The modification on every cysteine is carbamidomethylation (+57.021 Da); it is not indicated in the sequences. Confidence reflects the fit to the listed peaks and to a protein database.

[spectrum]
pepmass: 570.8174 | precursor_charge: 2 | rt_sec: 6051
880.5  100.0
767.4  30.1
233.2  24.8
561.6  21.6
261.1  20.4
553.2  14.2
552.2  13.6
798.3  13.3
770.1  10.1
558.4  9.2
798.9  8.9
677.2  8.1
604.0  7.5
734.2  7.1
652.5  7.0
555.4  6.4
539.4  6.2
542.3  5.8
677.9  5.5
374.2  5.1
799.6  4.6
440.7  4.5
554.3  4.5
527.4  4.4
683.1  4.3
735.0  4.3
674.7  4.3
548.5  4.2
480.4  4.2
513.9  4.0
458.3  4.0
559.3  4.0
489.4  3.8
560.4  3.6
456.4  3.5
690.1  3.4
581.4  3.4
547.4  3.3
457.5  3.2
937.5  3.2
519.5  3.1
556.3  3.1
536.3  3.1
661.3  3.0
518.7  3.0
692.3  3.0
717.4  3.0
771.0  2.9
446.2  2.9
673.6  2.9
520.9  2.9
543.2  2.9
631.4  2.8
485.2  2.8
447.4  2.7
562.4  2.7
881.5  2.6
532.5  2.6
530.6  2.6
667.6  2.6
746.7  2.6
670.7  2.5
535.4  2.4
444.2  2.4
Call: FILDATYLGK
Probability: 99%
Could also be: -
Mods: none; Theoretical neutral mass: 1139.6227 Da; Precursor mass error: -2.1 ppm; Share of listed intensity explained: 48%; Source protein: 6-phospho-beta-galactosidase (lacG, A6QJ33); Location: 245-254; Observed mass: 1139.620 Da
Assigned peaks: {"y8": 880.5, "y7": 767.4, "a2": 233.2, "parent-18(2+)": 561.6, "b2": 261.1, "b5-18": 542.3, "b3": 374.2, "y4": 480.4, "y5": 581.4, "b8": 937.5, "b6": 661.3, "b5-18 isotope": 543.2, "y8 isotope": 881.5}

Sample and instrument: The sample derives from Staphylococcus aureus subsp. aureus str. Newman. Peptides were produced with trypsin as the protease. Peptides were fragmented with CID. Fragment tolerance: 0.5 m/z.